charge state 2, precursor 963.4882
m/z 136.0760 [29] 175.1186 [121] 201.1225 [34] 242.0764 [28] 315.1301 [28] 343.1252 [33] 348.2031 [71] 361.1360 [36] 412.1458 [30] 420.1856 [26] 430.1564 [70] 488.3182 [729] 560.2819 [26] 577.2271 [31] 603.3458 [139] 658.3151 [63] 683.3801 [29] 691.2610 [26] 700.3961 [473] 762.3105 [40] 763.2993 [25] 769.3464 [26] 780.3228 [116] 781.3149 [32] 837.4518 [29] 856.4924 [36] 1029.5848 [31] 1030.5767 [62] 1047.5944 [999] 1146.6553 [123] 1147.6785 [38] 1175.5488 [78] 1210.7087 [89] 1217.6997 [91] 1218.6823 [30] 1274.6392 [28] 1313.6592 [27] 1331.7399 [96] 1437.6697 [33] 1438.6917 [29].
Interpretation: DSGTSFNAVPLHPN[Deamidated]TVLR
Certainty: firm, 99%
Alternatives: none in contention
Modifications: deamidation on N14
Monoisotopic mass: 1924.9643 Da
Precursor neutral mass: 1924.962 Da
Labelled peaks:
1047.5944: y9
488.3182: y4
700.3961: y6
603.3458: y5
1146.6553: y10
175.1186: y1
780.3228: b8
1331.7399: y12
1217.6997: y11
348.2031: int PLH
430.1564: b5-H2O
1030.5767: y9-NH3
762.3105: b8-H2O
361.1360: b4
201.1225: int TV
343.1252: b4-H2O
577.2271: b6-H2O
1029.5848: y9-H2O
837.4518: y7
242.0764: b3-H2O
420.1856: int SFNA
691.2610: b7-H2O
560.2819: int PLHPN[Deamidated]

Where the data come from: The sample originates from Homo sapiens. Experimental condition: material: colon mucosa biopsy; clinical group: rheumatoid arthritis, gastrointestinal healthy; method: label-free LC-MS/MS, Q Exactive Plus, positive DDA. Proteolysis: trypsin. Frag. method: HCD.